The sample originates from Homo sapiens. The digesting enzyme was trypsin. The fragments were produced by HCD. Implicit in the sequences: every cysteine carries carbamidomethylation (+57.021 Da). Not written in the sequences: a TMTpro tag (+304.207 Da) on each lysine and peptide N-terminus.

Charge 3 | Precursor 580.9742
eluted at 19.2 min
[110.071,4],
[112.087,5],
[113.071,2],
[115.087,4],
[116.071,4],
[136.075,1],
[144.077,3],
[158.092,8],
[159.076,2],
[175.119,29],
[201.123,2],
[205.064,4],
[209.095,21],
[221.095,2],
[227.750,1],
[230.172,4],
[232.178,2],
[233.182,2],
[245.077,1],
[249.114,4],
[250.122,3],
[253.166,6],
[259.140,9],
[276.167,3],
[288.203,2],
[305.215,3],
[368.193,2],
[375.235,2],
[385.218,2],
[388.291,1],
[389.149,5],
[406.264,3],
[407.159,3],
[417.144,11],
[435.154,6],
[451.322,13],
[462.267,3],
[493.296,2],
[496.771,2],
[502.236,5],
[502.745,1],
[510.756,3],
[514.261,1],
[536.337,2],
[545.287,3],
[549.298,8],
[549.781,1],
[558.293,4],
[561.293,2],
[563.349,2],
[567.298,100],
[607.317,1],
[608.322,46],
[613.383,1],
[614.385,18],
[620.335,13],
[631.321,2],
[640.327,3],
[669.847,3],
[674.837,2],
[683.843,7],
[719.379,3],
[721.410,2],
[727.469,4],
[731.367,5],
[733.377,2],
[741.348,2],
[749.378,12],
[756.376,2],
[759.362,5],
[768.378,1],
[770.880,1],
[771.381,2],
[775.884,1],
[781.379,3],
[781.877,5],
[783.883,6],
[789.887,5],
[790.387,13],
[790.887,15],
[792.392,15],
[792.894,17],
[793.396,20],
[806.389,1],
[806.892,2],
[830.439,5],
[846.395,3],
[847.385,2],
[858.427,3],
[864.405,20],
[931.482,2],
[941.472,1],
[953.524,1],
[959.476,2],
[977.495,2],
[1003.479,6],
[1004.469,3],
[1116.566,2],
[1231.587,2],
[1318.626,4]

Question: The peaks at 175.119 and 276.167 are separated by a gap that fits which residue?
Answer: It works out to 101.048, which fits threonine (T) (residue mass 101.048).

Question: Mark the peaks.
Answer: 175.119 (y1+ +R), 276.167 (y2+ +T), 375.235 (y3+ +V), 462.267 (y4+ +S), 549.298 (y5+ +S), 620.335 (y6+ +A), 749.378 (y7+ +E), 864.405 (y8+ +D), 510.756 (y9++ +R), 567.298 (y10++ +L), 406.264 (b1+ +T), 493.296 (b2+ +S), 608.322 (b3+ +D), 721.410 (b4+ +L), 496.771 (b6++ +RD), 561.293 (b7++ +E), 640.327 (b9++ +AS), 683.843 (b10++ +S), 733.377 (b11++ +V), 158.092 (y1-NH3+), 259.140 (y2-NH3+), 731.367 (y7-H2O+), 846.395 (y8-H2O+), 847.385 (y8-NH3+), 1003.479 (y9-NH3+), 1116.566 (y10-NH3+), 558.293 (y10-H2O++), 1231.587 (y11-NH3+), 1318.626 (y12-NH3+), 631.321 (b9-H2O++), 674.837 (b10-H2O++), 159.076 (int(AS)), 201.123 (int(VT)), 245.077 (int(DE)), 385.218 (int(DLR)), 514.261 (int(LRDE)), 112.087 (imm. R-NH3), 305.215 (whole tag)

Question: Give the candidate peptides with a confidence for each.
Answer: TSDLRDEASSVTR (high, 99%)

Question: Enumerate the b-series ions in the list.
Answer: b1, b2, b3, b4, b6, b7, b9, b10 and b11.

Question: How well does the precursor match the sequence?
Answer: A theoretical m/z of 580.9731 puts the error at +1.9 ppm.

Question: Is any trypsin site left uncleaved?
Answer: Count: 1. Location: after R5.